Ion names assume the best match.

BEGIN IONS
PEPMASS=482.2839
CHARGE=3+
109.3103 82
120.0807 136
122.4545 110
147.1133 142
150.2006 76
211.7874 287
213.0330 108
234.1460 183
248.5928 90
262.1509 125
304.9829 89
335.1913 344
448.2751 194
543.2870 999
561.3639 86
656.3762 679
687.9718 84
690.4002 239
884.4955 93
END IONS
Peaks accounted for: y1 (147.1133) | y2 (234.1460) | y3 (335.1913) | y4 (448.2751) | b5 (543.2870) | y5 (561.3639) | b6 (656.3762) | y6 (690.4002) | b8 (884.4955)
Putative peptide: LRTGDIVEILTSK
Estimated confidence: 99%
Molecular formula: C63H113N17O21
Precursor mass error: +0.1 ppm
Bond coverage: 8 of 12
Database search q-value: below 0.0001
Taxon: Bacillus subtilis
Observed mass: 1443.830 Da
Stretches of unproven order: L1-D5

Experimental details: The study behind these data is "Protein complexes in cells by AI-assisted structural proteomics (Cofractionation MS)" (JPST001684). Sample: Bacillus subtilis subsp. subtilis str. 168. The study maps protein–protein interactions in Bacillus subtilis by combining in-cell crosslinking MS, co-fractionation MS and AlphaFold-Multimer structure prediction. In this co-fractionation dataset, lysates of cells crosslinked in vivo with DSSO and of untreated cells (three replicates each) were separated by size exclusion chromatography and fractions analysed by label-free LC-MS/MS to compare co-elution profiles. Conditions of this sample: strain: 168. The protease used was trypsin. Mass spectrometer: Q Exactive.